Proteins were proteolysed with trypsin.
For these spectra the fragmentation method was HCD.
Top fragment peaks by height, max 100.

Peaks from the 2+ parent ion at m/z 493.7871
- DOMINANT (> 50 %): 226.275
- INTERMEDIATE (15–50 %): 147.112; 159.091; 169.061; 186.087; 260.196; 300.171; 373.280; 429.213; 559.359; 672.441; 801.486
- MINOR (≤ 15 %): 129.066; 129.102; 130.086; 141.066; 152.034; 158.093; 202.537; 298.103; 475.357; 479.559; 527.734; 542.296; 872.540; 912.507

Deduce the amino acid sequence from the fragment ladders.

Precursor (2+) at m/z 493.7871: neutral mass 985.560 Da.

y ions read from the C-terminal end; the starting point is water plus a proton (19.018):
y1 147.112: +128.094 = K
y2 260.196: +113.084 = L/I
y3 373.280: +113.084 = L/I
y4 559.359: +186.079 = W
y5 672.441: +113.082 = L/I
y6 801.486: +129.045 = E
Whole peptide (MH+) minus the last y ion: 185.08 = maybe A + N, or G + Q; order not shown

What the steps support is <gap 185.08>ELWLLK; they leave the rest open. L = Leu or Ile.

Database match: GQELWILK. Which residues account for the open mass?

Gap 185.08 -> GQ (185.080)
The peptide's calculated mass is 985.560 Da.

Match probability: 99%
Fragment ions: y1 = 147.112 | y2 = 260.196 | y3 = 373.280 | y4 = 559.359 | y5 = 672.441 | y6 = 801.486 | b2 = 186.087 | y1-H2O = 129.102 | y1-NH3 = 130.086 | b2-NH3 = 169.061 | b3-NH3 = 298.103 | a2 = 158.093 | int(LW) = 300.171 | int(ELW) = 429.213 | int(ELWI) = 542.296 | immonium W = 159.091